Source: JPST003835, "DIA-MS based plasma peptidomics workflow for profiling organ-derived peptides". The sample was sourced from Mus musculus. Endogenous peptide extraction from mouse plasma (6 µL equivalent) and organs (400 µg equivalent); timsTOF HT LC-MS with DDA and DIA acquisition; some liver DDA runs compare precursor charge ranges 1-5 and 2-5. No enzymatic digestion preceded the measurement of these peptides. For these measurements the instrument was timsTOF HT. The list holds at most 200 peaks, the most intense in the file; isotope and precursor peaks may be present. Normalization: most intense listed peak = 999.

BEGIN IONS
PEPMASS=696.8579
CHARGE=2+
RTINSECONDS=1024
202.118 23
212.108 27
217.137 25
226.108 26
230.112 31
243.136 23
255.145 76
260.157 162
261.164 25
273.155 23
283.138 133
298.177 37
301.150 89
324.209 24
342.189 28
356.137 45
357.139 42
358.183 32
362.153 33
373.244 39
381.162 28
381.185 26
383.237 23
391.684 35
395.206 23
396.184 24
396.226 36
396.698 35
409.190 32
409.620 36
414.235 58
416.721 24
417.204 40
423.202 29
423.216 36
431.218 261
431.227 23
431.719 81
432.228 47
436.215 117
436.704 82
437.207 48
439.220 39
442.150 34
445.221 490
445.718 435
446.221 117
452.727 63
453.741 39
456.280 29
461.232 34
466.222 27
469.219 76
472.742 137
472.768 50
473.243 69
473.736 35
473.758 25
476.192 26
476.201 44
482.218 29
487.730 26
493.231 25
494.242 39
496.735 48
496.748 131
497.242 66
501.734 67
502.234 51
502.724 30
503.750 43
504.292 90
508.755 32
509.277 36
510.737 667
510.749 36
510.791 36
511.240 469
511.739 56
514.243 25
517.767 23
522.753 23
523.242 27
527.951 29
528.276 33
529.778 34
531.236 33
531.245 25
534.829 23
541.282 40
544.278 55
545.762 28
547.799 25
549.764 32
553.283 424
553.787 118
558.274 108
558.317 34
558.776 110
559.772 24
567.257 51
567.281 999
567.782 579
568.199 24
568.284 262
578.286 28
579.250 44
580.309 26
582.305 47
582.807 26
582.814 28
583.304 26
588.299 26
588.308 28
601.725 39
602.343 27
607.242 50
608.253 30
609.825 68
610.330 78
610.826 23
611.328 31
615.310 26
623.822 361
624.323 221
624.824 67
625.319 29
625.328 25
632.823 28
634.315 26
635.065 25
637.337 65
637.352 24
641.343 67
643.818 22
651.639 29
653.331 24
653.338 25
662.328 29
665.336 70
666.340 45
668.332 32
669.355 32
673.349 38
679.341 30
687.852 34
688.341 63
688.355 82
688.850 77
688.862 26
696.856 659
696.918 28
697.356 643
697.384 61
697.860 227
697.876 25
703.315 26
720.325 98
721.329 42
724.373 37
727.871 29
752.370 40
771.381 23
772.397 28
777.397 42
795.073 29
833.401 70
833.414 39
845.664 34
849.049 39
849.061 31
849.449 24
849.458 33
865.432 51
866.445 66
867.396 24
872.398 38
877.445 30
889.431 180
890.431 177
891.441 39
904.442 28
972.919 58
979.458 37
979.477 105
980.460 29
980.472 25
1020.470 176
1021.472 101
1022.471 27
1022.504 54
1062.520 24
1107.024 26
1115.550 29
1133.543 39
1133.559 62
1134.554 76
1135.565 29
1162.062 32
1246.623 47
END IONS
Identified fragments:
- 567.281: b11++
- 510.737: b10++
- 696.856: parent++
- 697.356: parent++ 13C
- 567.782: b11++ 13C
- 445.221: b9++
- 511.240: b10++ 13C
- 623.822: b12++
- 568.284: b11++ 13C2
- 697.860: parent++ 13C2
- 624.323: b12++ 13C
- 889.431: b9
- 890.431: b9 13C
- 1020.470: b10
- 260.157: y2
- 283.138: b4-H2O
- 436.215: b9-H2O++
- 558.776: b11-NH3++
- 558.274: b11-H2O++
- 979.477: y8
- 1021.472: b10 13C
- 504.292: y4
- 301.150: b4
- 436.704: b9-NH3++
- 469.219: SHML internal
- 1134.554: b11 13C
- 665.336: b7
- 501.734: b10-H2O++
- 624.824: b12++ 13C2
- 641.343: y5
- 637.337: a7
- 688.341: parent-NH3++
- 1133.559: b11
- 414.235: b5
- 511.739: b10++ 13C2
- 502.234: b10-H2O++ 13C
- 865.432: y7
- 437.207: b9-NH3++ 13C
- 582.305: y10++
- 1246.623: b12
- 356.137: SHM internal
- 666.340: b7 13C
- 476.201: NHSH internal
- 752.370: b8
- 373.244: y3
- 891.441: b9 13C2
- 872.398: b9-NH3
- 724.373: a8
- 396.226: b5-H2O
- 687.852: parent-H2O++
- 528.276: b6
- 230.112: b3
- 1115.550: b11-H2O
- 1135.565: b11 13C2
- 632.823: y11++
- 1022.471: b10 13C2
- 582.807: y10++ 13C
- 583.304: y10++ 13C2
- 615.310: b12-NH3++
- 980.472: y8 13C
- 261.164: y2 13C
- 625.328: b12++ 13C3
- 273.155: a4
- 202.118: a3
- 243.136: y2-NH3
Sequence: AGTAINHSHMLLQ
Probability correct: 99%
Molecular formula: C59H97N19O18S
Matched intensity: 59%
Order taken from the database: A1-G2